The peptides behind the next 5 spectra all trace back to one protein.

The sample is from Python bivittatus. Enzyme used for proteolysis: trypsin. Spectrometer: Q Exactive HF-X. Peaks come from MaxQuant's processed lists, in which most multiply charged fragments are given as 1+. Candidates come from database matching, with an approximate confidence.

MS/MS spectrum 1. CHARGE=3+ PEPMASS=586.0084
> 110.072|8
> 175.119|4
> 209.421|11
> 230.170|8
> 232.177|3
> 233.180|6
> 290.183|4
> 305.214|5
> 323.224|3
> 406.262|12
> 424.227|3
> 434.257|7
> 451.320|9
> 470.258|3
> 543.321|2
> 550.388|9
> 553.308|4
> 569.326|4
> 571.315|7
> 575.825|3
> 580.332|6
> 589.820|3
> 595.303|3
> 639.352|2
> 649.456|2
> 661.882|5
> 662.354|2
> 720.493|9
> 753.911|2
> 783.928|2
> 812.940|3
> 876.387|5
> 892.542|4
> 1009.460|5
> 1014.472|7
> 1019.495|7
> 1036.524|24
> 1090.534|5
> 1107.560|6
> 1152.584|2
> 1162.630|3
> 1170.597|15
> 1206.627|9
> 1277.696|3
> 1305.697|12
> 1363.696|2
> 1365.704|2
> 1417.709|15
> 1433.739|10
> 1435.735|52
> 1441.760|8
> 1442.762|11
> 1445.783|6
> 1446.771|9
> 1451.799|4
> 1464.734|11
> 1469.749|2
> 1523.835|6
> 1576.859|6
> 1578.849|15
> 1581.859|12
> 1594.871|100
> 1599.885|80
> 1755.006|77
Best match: [TMTpro]-EHHRGDAVVK[TMTpro]
Match confidence: near certain
Peak annotations: 110.07 is imm(H) | 305.21 is whole tag | 406.26 is a1 | 424.23 is b4-NH3²⁺ | 434.26 is b1 | 451.32 is y1 | 543.32 is a2 | 550.39 is y2 | 553.31 is b2-H2O | 571.32 is b2 | 580.33 is parent-NH3³⁺ | 595.30 is b8-NH3²⁺ | 649.46 is y3 | 661.88 is y9²⁺ | 720.49 is y4 | 892.54 is y6 | 1019.50 is b6-NH3 | 1036.52 is b6 | 1090.53 is b7-NH3 | 1107.56 is b7 | 1206.63 is b8 | 1277.70 is a9 | 1305.70 is b9

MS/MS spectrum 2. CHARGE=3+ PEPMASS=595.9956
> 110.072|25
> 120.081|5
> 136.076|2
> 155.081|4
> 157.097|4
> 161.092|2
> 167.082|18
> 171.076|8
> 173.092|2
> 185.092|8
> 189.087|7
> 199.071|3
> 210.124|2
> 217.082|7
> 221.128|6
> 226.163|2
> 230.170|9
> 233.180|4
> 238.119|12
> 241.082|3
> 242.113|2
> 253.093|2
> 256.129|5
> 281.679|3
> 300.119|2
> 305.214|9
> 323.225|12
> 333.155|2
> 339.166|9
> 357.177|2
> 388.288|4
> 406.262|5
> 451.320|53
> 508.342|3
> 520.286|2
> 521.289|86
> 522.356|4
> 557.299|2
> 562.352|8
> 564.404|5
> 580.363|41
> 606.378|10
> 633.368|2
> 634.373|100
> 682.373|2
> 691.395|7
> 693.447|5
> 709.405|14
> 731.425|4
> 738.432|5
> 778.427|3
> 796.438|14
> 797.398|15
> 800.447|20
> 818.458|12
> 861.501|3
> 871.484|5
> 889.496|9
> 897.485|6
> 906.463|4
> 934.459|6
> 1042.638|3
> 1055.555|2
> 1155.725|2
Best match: [TMTpro]-TDIPSATSEEK[TMTpro]
Match confidence: near certain
Peak annotations: 155.08 is int. AT-H2O | 157.10 is int. PS-CO | 161.09 is int. TS-CO | 167.08 is int. PS-H2O | 171.08 is int. TS-H2O | 173.09 is int. AT | 185.09 is int. PS | 189.09 is int. TS | 199.07 is int. SE-H2O | 217.08 is int. SE | 226.16 is y1²⁺ | 238.12 is int. PSA-H2O | 256.13 is int. PSA | 281.68 is y2-H2O²⁺ | 305.21 is whole tag | 357.18 is int. PSAT | 406.26 is b1 | 451.32 is y1 | 521.29 is b2 | 562.35 is y2-H2O | 580.36 is y2 | 606.38 is a3 | 634.37 is b3 | 691.40 is y3-H2O | 709.41 is y3 | 731.43 is b4 | 778.43 is y4-H2O | 796.44 is y4 | 800.45 is b5-H2O | 818.46 is b5 | 861.50 is a6 | 871.48 is b6-H2O | 889.50 is b6 | 897.49 is y5 | 1055.56 is y7

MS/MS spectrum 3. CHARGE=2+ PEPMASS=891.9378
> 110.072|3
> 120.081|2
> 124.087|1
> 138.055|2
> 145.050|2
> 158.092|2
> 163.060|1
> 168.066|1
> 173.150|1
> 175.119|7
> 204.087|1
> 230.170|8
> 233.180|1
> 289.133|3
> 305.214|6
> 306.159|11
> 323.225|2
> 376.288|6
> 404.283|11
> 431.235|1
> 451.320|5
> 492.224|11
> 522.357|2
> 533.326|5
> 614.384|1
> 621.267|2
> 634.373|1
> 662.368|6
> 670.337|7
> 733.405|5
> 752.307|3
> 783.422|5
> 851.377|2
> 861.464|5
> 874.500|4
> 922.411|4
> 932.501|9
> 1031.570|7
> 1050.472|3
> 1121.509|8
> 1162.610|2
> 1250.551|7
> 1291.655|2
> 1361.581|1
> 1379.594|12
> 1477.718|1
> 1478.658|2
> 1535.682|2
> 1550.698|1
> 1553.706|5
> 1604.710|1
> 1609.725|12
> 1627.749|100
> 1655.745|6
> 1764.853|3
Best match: [TMTpro]-VEEAQAVMEGEMR
Match confidence: near certain
Peak annotations: 158.09 is y1-NH3 | 175.12 is y1 | 289.13 is y2-NH3 | 305.21 is whole tag | 306.16 is y2 | 376.29 is a1 | 404.28 is b1 | 492.22 is y4 | 533.33 is b2 | 621.27 is y5 | 634.37 is a3 | 662.37 is b3 | 733.41 is b4 | 752.31 is y6 | 851.38 is y7 | 861.46 is b5 | 922.41 is y8 | 932.50 is b6 | 1031.57 is b7 | 1050.47 is y9 | 1121.51 is y10 | 1162.61 is b8 | 1250.55 is y11 | 1291.66 is b9 | 1361.58 is y12-H2O | 1379.59 is y12 | 1477.72 is b11

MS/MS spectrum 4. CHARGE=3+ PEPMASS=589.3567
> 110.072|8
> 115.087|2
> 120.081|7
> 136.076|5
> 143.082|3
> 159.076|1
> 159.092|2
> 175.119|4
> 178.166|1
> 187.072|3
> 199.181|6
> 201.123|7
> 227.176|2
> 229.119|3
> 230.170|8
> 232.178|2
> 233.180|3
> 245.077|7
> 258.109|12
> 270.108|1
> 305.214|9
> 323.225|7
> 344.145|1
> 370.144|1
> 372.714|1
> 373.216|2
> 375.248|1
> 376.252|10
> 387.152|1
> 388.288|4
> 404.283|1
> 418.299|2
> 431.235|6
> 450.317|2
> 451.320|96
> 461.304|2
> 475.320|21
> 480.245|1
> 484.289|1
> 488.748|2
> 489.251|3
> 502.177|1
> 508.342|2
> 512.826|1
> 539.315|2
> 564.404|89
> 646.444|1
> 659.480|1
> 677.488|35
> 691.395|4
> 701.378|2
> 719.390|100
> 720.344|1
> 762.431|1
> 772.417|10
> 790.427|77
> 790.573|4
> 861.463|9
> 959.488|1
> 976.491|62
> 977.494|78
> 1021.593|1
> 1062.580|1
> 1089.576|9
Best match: [TMTpro]-AVDEAADILLK[TMTpro]
Match confidence: near certain
Peak annotations: 115.09 is int. AA-CO | 143.08 is int. AA | 159.08 is int. AD-CO | 187.07 is int. AD | 199.18 is int. IL-CO | 201.12 is int. DI-CO | 227.18 is int. IL | 229.12 is int. DI | 245.08 is int. DE | 258.11 is int. AAD | 305.21 is whole tag | 344.15 is int. VDE | 376.25 is b1 | 387.15 is int. DEAA | 451.32 is y1 | 475.32 is b2 | 564.40 is y2 | 659.48 is y3-H2O | 677.49 is y3 | 691.40 is a4 | 701.38 is b4-H2O | 719.39 is b4 | 762.43 is a5 | 772.42 is b5-H2O | 790.43 is b5 | 790.57 is y4 | 861.46 is b6 | 976.49 is b7 | 1089.58 is b8

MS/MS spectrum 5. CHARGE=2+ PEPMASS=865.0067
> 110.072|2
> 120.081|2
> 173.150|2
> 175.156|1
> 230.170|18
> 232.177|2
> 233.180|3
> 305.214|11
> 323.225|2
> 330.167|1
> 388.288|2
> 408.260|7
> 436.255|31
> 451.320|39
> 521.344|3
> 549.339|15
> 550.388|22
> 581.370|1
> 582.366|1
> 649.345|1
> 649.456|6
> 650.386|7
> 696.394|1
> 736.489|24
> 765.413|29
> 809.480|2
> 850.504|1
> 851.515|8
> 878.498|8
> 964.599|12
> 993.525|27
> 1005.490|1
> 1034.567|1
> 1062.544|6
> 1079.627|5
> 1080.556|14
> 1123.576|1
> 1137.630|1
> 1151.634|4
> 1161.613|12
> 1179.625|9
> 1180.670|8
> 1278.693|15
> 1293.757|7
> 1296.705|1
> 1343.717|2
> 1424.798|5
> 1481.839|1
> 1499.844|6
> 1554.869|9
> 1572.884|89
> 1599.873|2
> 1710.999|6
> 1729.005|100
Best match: [TMTpro]-MITDLDSVVK[TMTpro]
Match confidence: near certain
Peak annotations: 305.21 is whole tag | 330.17 is int. ITD | 408.26 is a1 | 436.26 is b1 | 451.32 is y1 | 521.34 is a2 | 549.34 is b2 | 550.39 is y2 | 649.46 is y3 | 650.39 is b3 | 736.49 is y4 | 765.41 is b4 | 850.50 is a5 | 851.52 is y5 | 878.50 is b5 | 964.60 is y6 | 993.53 is b6 | 1062.54 is b7-H2O | 1079.63 is y7 | 1080.56 is b7 | 1151.63 is a8 | 1161.61 is b8-H2O | 1179.63 is b8 | 1180.67 is y8 | 1278.69 is b9 | 1293.76 is y9 | 1729.01 is parent

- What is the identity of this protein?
  MICOS complex subunit MIC60 (IMMT, A0A9F2RAL8).

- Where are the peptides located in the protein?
  TDIPSATSEEK (131-141), EHHRGDAVVK (190-199), AVDEAADILLK (291-301), MITDLDSVVK (338-347), VEEAQAVMEGEMR (472-484).

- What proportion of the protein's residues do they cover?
  The peptides cover 55 of the 760 residues, i.e. 7%.